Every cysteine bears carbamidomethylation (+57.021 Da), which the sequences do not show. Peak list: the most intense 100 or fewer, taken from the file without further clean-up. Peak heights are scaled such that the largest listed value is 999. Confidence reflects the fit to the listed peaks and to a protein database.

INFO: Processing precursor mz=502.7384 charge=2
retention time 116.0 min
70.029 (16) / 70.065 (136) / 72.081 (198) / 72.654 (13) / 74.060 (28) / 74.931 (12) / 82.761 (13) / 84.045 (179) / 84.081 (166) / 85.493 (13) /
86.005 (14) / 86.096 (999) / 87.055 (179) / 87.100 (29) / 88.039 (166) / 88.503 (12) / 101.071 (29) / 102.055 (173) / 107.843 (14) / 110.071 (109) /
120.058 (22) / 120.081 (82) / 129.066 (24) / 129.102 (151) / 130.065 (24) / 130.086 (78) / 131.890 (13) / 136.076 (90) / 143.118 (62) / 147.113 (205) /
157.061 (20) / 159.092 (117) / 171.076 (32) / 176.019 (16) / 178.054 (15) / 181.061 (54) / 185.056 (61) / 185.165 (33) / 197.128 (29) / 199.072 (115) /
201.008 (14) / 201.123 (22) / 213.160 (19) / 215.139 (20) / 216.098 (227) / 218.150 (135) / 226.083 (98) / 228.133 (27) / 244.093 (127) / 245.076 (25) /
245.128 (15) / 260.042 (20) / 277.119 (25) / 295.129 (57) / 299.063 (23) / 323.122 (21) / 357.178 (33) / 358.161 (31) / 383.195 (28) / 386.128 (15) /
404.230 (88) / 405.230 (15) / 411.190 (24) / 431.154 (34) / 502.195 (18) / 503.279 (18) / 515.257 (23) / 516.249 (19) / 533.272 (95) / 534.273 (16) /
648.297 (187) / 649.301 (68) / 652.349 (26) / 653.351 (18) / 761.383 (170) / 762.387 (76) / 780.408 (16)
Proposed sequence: NEIDEWAK
Probability correct: 0.99
Modifications: none
Calculated mass: 1003.4611 Da
Precursor mass error: +1.2 ppm
Explained intensity: 70%
Cleavages seen: 6 of 7
Observed mass: 1003.462 Da
Fragment matches: 84.045 is imm. E-18 | 84.081 is imm. K-17 | 86.096 is imm. L/I | 87.055 is a1 | 87.100 is imm. L/I+i | 88.039 is imm. D | 102.055 is imm. E | 129.102 is y1-18 | 130.086 is y1-17 | 147.113 is y1 | 159.092 is imm. W | 201.123 is y2-17 | 216.098 is a2 | 218.150 is y2 | 226.083 is b2-18 | 244.093 is b2 | 245.076 is int. DE | 357.178 is b3 | 358.161 is int. EID | 404.230 is y3 | 405.230 is y3+i | 431.154 is int. DEW | 502.195 is int. DEWA | 515.257 is y4-18 | 516.249 is y4-17 | 533.272 is y4 | 534.273 is y4+i | 648.297 is y5 | 649.301 is y5+i | 761.383 is y6 | 762.387 is y6+i

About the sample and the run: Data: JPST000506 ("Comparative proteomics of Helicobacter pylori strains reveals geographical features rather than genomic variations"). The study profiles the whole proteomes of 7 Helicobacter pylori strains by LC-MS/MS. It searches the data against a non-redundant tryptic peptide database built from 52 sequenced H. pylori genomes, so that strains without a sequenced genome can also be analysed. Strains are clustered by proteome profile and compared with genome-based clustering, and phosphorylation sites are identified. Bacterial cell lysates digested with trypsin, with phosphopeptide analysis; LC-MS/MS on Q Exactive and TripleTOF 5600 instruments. Sample details: organism: Helicobacter pylori. The proteins underwent trypsin digestion.